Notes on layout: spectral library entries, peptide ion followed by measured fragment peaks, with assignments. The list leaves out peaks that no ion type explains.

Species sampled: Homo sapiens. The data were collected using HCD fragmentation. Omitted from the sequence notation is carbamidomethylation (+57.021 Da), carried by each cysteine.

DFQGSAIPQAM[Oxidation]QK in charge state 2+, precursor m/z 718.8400
120.081 78 immonium F
129.102 265 y1-H2O
130.086 188 y1-NH3
147.112 215 y1
200.102 53 internal QA
226.117 55 internal PQ
235.107 662 a2
258.144 224 y2-NH3
263.102 246 b2
276.130 80 internal FQ
391.158 217 b3
422.203 103 y3
429.243 79 y4-CH4SO
448.182 93 b4
493.242 299 y4
515.256 62 y10-NH3^2
579.285 66 y11-NH3^2
588.240 337 b6-H2O
606.248 206 b6
654.357 999 y6-CH4SO
701.328 87 b7-H2O
831.443 366 y7
902.475 249 y8
989.497 184 y9
1046.520 570 y10
Probability correct: 90%

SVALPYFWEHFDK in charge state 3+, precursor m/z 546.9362
120.081 98 immonium F
129.103 61 y1-H2O
130.087 23 y1-NH3
136.076 82 immonium Y
147.113 71 y1
157.133 155 internal AL-CO
159.092 64 immonium W
159.113 999 a2
171.113 17 internal VA
185.128 62 internal AL
187.107 374 b2
233.128 387 internal PY-CO
258.144 227 b3
261.123 288 internal PY
262.140 57 y2
267.109 16 internal EH
285.135 28 internal HF
408.191 53 internal PYF
409.205 105 y3
594.271 19 internal PYFW
600.252 28 internal FWEH
634.788 317 y9^2
657.300 24 y5-H2O
675.307 62 y5
723.310 31 internal PYFWE
861.386 168 y6
1008.455 292 y7
1171.522 144 y8
1268.578 112 y9
Probability correct: 99%

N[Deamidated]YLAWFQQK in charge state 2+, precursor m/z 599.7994
101.072 26 immonium Q
120.081 60 immonium F
129.103 53 y1-H2O
130.087 35 y1-NH3
136.076 146 immonium Y
147.113 56 y1
157.134 55 internal LA-CO
159.092 75 immonium W
185.129 45 internal LA
249.160 21 internal YL-CO
251.103 999 a2
257.125 34 internal QQ
257.161 53 y2-H2O
258.124 75 internal AW
258.145 77 y2-NH3
275.172 109 y2
276.134 58 internal FQ
277.155 19 internal YL
279.098 665 b2
334.155 24 internal WF
360.179 27 y5-NH3^2
364.187 17 a3
371.208 25 internal LAW
374.172 17 b3-H2O
385.220 83 y3-H2O
386.203 110 y3-NH3
392.182 220 b3
403.230 91 y3
404.191 25 internal FQQ
405.195 39 internal AWF
462.214 33 internal WFQ
463.219 61 b4
533.273 18 y4-NH3
550.300 271 y4
590.273 14 internal WFQQ
719.352 34 y5-NH3
736.379 377 y5
790.388 37 y6-NH3
807.416 502 y6
903.475 19 y7-NH3
920.500 215 y7
Probability correct: 99%